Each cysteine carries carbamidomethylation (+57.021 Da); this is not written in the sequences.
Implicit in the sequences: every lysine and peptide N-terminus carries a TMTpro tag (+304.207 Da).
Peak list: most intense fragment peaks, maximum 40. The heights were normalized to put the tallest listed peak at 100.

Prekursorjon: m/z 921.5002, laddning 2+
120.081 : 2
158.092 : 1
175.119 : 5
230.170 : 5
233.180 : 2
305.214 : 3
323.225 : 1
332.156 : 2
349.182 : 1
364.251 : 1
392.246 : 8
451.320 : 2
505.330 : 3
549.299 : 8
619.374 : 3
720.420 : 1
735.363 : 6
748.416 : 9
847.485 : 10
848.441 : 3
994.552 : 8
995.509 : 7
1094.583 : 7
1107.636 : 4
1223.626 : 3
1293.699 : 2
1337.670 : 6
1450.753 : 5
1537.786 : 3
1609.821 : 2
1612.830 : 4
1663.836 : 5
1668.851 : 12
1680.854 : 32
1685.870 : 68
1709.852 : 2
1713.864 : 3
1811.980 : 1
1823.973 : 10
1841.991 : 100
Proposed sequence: SLNEVFIGESLSSR
Estimated probability: 99%
Modifications: only the fixed ones | Theoretical neutral mass: 1840.9855 Da | Precursor error: +0.2 ppm | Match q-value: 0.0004 | Protein: NAD kinase 2, mitochondrial isoform X1 (NADK2, A0A9F5J4N4) | Residues whose order the peaks leave open: G8-E9, S10-L11
Labelled peaks:
120.081 : 2 = imm. F
158.092 : 1 = y1-NH3
175.119 : 5 = y1
230.170 : 5 = ?
233.180 : 2 = ?
305.214 : 3 = tag ion
323.225 : 1 = ?
332.156 : 2 = y3-NH3
349.182 : 1 = y3
364.251 : 1 = a1
392.246 : 8 = b1
451.320 : 2 = ?
505.330 : 3 = b2
549.299 : 8 = y5
619.374 : 3 = b3
720.420 : 1 = a4
735.363 : 6 = y7
748.416 : 9 = b4
847.485 : 10 = b5
848.441 : 3 = y8
994.552 : 8 = b6
995.509 : 7 = y9
1094.583 : 7 = y10
1107.636 : 4 = b7
1223.626 : 3 = y11
1293.699 : 2 = b9
1337.670 : 6 = y12
1450.753 : 5 = y13
1537.786 : 3 = ?
1609.821 : 2 = ?
1612.830 : 4 = ?
1663.836 : 5 = ?
1668.851 : 12 = ?
1680.854 : 32 = ?
1685.870 : 68 = ?
1709.852 : 2 = ?
1713.864 : 3 = ?
1811.980 : 1 = ?
1823.973 : 10 = ?
1841.991 : 100 = precursor

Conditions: This one is from Python bivittatus. Experimental condition: material: heart ventricle tissue; mixed: pooled feeding timepoints (TMT multiplex). Protease: trypsin. MS/MS acquired on Q Exactive HF-X. These are deconvoluted peaks, so an ion of higher charge, the precursor included, can appear at its 1+ m/z.